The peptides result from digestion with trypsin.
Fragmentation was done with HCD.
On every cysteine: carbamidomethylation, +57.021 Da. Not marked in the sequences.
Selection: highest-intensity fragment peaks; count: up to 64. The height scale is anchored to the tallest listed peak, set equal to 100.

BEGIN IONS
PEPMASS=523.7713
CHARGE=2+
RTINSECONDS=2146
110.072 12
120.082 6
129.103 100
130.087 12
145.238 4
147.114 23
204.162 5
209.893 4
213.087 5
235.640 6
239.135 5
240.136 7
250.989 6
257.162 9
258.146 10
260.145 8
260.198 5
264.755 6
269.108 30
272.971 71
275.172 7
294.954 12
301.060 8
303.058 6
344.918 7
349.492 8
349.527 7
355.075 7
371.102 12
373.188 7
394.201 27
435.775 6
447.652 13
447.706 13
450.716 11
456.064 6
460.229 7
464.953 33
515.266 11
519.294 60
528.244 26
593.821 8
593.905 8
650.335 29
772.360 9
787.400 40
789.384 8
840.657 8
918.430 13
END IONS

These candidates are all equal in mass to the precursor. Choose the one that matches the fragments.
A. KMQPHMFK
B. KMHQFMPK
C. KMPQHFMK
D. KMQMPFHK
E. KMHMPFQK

Result: E, KMHMPFQK. Number of matched b and y ions: 6 for A, 7 for B, 6 for C, 6 for D and 11 for E.

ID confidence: high
Peaks accounted for: 110.072: imm H | 120.082: imm F | 129.103: y1-H2O | 130.087: y1-NH3 | 147.114: y1 | 257.162: y2-H2O | 258.146: y2-NH3 | 260.145: b2 | 275.172: y2 | 373.188: int(PFQ) | 394.201: y6^2 | 450.716: b7^2 | 519.294: y4 | 528.244: b4 | 650.335: y5 | 772.360: b6 | 787.400: y6 | 918.430: y7